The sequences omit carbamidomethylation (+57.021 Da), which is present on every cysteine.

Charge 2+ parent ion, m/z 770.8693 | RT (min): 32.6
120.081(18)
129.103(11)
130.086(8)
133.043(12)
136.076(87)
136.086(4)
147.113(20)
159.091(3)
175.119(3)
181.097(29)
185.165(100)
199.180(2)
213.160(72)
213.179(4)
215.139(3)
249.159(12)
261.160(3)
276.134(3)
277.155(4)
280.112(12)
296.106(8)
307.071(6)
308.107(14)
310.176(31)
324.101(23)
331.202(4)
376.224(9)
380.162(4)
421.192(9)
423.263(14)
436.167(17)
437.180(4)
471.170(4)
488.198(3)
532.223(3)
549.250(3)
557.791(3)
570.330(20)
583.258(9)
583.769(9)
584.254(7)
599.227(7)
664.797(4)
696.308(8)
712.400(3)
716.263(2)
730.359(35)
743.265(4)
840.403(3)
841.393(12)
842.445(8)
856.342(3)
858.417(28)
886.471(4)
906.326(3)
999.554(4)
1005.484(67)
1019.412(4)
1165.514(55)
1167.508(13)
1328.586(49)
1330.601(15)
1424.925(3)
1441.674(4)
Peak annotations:
a2 185.17
imm Y 136.08
b2 213.16
y7 1005.48
y8 1165.51
y9 1328.59
y5 730.36
y2 310.18
y6 858.42
internal YC 324.10
y4 570.33
y1 147.11
imm F 120.08
internal CFQ 436.17
y3 423.26
internal CF 308.11
internal CF-CO 280.11
internal LY-CO 249.16
y6-NH3 841.39
imm C(cam) 133.04
y1-H2O 129.10
y8²⁺ 583.26
y6-NH3²⁺ 421.19
b3 376.22
y1-NH3 130.09
internal YC-CO 296.11
internal LYCF 584.25
internal YCFQ 599.23
y9²⁺ 664.80
y10 1441.67
internal YCF 471.17
internal LY 277.16
internal QCFL 549.25
internal FQ 276.13
internal FL 261.16
Best hit: VLYCFQCFLYK - 0.99
Molecular formula: C74H105N15O17S2; Calculated monoisotopic mass: 1539.7254 Da; Precursor mass error: -0.9 ppm; Share of listed intensity explained: 83%; Bond coverage: 10 of 10; Species: Homo sapiens; Observed mass: 1539.724 Da

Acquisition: The sample under study is from Homo sapiens. Sample conditions: run type: fraction series; strain: Hep3B; material: cells; health: hepatocellular carcinoma; method: Q Exactive, data-dependent LC-MS/MS; fraction: fraction 21. Acquired with HCD fragmentation.